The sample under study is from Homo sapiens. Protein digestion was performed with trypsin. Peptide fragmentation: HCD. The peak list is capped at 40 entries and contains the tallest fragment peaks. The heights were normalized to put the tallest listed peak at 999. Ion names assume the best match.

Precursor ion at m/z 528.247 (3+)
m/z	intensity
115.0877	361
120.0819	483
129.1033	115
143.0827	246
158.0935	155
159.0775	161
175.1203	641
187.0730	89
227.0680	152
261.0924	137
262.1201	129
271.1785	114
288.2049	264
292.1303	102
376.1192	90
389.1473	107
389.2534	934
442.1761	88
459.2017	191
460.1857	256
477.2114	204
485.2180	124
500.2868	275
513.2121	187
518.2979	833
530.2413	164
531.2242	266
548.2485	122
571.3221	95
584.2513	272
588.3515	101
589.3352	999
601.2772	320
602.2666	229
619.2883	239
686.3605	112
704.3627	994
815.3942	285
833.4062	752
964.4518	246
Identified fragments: 175.12 y1 | 288.20 y2 | 389.25 y3 | 518.30 y4 | 589.34 y5 | 704.36 y6 | 833.41 y7 | 964.45 y8 | 143.08 b2 | 548.25 b6 | 619.29 b7 | 158.09 y1-NH3 | 271.18 y2-NH3 | 500.29 y4-H2O | 571.32 y5-H2O | 815.39 y7-H2O | 530.24 b6-H2O | 531.22 b6-NH3 | 601.28 b7-H2O | 602.27 b7-NH3 | 115.09 a2 | 159.08 AS internal | 187.07 DA internal | 261.09 ME internal | 262.12 FN internal | 292.13 SGF internal | 376.12 MED internal | 120.08 immonium F
Hits:
* AASGFNAMEDAQ[+0.9840]TLR - 0.99
Mods: deamidation on Q12 | Monoisotopic mass: 1581.7093 Da | From protein: Annexin A4 (ANXA4, P09525) | Position in protein: 10-24 | Stretches of unproven order: S3-N6